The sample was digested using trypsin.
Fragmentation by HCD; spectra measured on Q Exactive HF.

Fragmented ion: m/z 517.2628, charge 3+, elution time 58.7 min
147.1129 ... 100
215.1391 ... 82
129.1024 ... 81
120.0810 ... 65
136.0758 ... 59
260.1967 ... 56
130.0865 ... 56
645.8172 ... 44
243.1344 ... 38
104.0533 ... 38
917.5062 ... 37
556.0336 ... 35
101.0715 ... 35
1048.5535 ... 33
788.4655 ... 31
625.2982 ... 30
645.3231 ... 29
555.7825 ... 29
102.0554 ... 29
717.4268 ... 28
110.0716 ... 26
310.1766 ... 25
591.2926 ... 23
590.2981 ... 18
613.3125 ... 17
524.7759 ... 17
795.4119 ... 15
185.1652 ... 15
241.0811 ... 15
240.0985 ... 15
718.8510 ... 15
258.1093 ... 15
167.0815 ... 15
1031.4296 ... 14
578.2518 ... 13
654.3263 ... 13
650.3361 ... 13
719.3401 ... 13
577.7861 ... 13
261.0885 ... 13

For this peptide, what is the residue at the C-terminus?
That is lysine (K).

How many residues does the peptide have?
Residues: 13.

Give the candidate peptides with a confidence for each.
LEQMMEASVRDLK 0.99

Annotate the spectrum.
y1 147.11 | y2 260.20 | y6 717.43 | y7 788.47 | y8 917.51 | y9 1048.55 | y9++ 524.78 | y10++ 590.30 | y11++ 654.33 | y12++ 718.85 | b2 243.13 | y1-H2O 129.10 | y1-NH3 130.09 | y11-H2O++ 645.32 | y11-NH3++ 645.82 | a2 215.14 | internal EQ-H2O 240.10 | internal EQ 258.11 | internal ME 261.09 | imm Q 101.07 | imm E 102.06 | imm M 104.05

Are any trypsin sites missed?
1, namely after R10.